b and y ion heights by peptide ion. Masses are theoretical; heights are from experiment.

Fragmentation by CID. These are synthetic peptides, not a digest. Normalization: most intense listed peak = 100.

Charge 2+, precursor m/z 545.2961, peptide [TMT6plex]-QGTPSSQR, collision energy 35
175.119 (24) y1
303.178 (6) y2
338.175 (6) y6++
358.229 (47) b1
366.685 (2) y7++
390.210 (5) y3
415.250 (13) b2
477.242 (4) y4
516.298 (91) b3
574.294 (38) y5
675.342 (6) y6
700.383 (23) b5
732.363 (100) y7
787.415 (32) b6
915.473 (55) b7

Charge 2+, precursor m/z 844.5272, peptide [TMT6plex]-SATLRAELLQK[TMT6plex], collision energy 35
317.202 (8) b1
376.276 (53) y1
388.239 (9) b2
465.795 (2) y6++
479.780 (6) b7++
489.287 (18) b3
504.334 (42) y2
536.322 (3) b8++
543.845 (6) y7++
592.864 (10) b9++
600.387 (10) y8++
602.371 (17) b4
617.418 (37) y3
650.911 (7) y9++
656.893 (20) b10++
686.430 (16) y10++
730.502 (100) y4
758.472 (48) b5
829.509 (25) b6
859.545 (15) y5
930.582 (73) y6
958.552 (84) b7
1071.636 (22) b8
1086.683 (8) y7
1184.720 (37) b9
1199.767 (9) y8
1300.815 (6) y9
1312.779 (56) b10
1371.852 (8) y10

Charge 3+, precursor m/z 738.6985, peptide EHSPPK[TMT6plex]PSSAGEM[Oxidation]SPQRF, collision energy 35
267.109 (5) b2
317.669 (1) y5++
322.187 (1) y2
354.141 (4) b3
453.256 (2) b6++
519.737 (2) y9++
545.298 (1) b8++
547.299 (3) y4
548.246 (2) b5
563.253 (2) y10++
588.814 (1) b9++
606.769 (5) y11++
624.333 (3) b10++
634.331 (3) y5
655.296 (7) y12++
717.365 (57) b12++
781.366 (5) y6
834.398 (2) b14++
882.925 (8) b15++
930.977 (100) y15++
967.430 (3) y8
974.493 (46) y16++
1309.584 (9) y12

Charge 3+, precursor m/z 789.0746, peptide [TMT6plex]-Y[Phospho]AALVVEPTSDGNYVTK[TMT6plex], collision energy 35
376.276 (39) y1
427.253 (1) y5++
455.763 (3) y6++
473.200 (11) b1
477.323 (76) y2
513.277 (3) y7++
544.237 (3) b2
556.793 (5) y8++
576.392 (54) y3
607.317 (4) y9++
615.274 (8) b3
655.843 (96) y10++
720.364 (28) y11++
728.358 (37) b4
739.455 (22) y4
769.899 (32) y12++
819.433 (11) y13++
827.427 (36) b5
853.498 (8) y5
910.520 (14) y6
911.493 (11) y15++
926.495 (49) b6
947.012 (9) y16++
1025.547 (9) y7
1055.538 (100) b7
1112.578 (4) y8
1213.626 (1) y9
1253.638 (3) b9
1310.679 (12) y10
1439.722 (3) y11
1455.697 (1) b11

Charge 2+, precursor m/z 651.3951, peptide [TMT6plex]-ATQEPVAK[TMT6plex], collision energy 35
301.207 (26) b1
322.221 (2) y4++
376.276 (20) y1
402.255 (12) b2
447.313 (15) y2
501.295 (6) y7++
530.314 (31) b3
546.381 (5) y3
643.434 (100) y4
659.356 (29) b4
756.409 (9) b5
772.477 (22) y5
855.477 (23) b6
900.535 (8) y6
926.514 (11) b7
1001.583 (26) y7

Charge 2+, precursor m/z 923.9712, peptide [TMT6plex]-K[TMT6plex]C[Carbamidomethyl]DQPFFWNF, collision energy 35
466.208 (1) y3
544.302 (4) b5++
587.428 (5) b1
613.277 (1) y4
617.836 (21) b6++
691.371 (43) b7++
784.410 (33) b8++
841.432 (100) b9++
857.398 (9) y6
862.486 (67) b3
985.457 (9) y7
990.544 (23) b4
1234.665 (9) b6
1381.734 (9) b7
1567.813 (2) b8

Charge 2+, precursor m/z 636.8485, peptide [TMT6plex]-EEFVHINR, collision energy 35
289.162 (7) y2
359.213 (31) b1
402.246 (14) y3
436.229 (100) b5++
488.255 (72) b2
492.771 (17) b6++
539.305 (34) y4
549.793 (28) b7++
734.392 (100) b4
785.442 (59) y6
871.451 (55) b5
914.484 (41) y7
984.535 (24) b6
1098.578 (45) b7

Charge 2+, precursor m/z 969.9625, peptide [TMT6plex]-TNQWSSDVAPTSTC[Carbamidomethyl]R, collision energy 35
331.218 (4) b1
335.150 (1) y2
436.197 (1) y3
445.261 (8) b2
446.221 (1) y8++
523.229 (5) y4
573.319 (19) b3
624.277 (3) y5
721.330 (50) y6
747.836 (3) y13++
759.399 (17) b4
792.367 (32) y7
804.857 (1) y14++
846.431 (16) b5
891.435 (99) y8
933.463 (10) b6
1006.462 (7) y9
1048.490 (100) b7
1093.494 (16) y10
1147.558 (29) b8
1180.526 (29) y11
1218.595 (54) b9
1315.648 (1) b10
1366.606 (16) y12
1416.696 (4) b11
1494.664 (5) y13
1503.728 (2) b12
1604.775 (1) b13
1608.707 (11) y14
1764.806 (4) b14

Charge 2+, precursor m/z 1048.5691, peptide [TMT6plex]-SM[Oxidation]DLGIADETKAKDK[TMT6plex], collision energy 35
376.276 (90) y1
491.303 (27) y2
582.327 (5) y8++
619.398 (3) y3
674.388 (4) y10++
690.435 (3) y4
692.349 (3) b4
803.421 (18) b13++
818.530 (1) y5
890.472 (2) y14++
919.577 (6) y6
933.491 (35) b7
1163.647 (33) y8
1404.790 (4) y11
1406.703 (11) b11
1477.741 (4) b12
1605.836 (34) b13
1720.862 (100) b14